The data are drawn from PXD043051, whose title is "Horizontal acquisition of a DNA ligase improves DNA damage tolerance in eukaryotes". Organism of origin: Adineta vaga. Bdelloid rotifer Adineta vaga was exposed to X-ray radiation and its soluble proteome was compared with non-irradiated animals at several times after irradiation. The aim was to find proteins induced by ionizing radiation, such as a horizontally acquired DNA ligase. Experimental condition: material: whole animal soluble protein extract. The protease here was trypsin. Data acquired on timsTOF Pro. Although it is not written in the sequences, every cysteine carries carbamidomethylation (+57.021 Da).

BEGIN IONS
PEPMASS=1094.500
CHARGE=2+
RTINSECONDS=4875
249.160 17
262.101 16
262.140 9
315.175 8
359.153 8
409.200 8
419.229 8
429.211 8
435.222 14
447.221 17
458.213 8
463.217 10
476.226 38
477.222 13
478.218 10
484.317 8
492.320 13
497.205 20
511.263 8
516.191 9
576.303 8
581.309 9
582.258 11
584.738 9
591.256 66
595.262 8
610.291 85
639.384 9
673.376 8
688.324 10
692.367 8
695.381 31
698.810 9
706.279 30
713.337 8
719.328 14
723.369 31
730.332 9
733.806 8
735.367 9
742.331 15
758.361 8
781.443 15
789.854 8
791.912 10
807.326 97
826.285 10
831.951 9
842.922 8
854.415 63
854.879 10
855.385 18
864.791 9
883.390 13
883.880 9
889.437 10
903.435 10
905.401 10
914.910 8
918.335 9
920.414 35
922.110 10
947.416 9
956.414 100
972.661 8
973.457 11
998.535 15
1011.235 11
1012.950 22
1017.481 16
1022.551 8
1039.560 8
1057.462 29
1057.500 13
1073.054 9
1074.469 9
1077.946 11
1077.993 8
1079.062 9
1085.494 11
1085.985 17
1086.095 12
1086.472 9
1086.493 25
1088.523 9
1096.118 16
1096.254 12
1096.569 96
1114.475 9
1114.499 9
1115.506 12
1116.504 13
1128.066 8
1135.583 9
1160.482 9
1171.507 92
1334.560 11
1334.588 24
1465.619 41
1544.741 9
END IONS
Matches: {"YLFGEIMYGGHITDDWDR": 0.65, "YIFGEIMYGGHITDDWDR": 0.35}
Marked peaks, taking the likeliest candidate: 249.160 is a2 | 447.221 is LFGE internal | 458.213 is y3-H2O | 476.226 is y3 | 591.256 is y4 | 610.291 is b5 | 695.381 is a6 | 706.279 is y5 | 723.369 is b6 | 789.854 is y13^2 | 807.326 is y6 | 854.415 is b7 | 920.414 is y7 | 947.416 is y16-H2O^2 | 956.414 is y16^2 | 1012.950 is y17^2 | 1017.481 is b8 | 1057.462 is y8 | 1085.494 is parent-H2O^2 | 1085.985 is parent-NH3^2 | 1086.493 is parent-NH3^2 13C | 1114.499 is y9 | 1115.506 is y9 13C | 1116.504 is y9 13C2 | 1171.507 is y10 | 1334.588 is y11 | 1465.619 is y12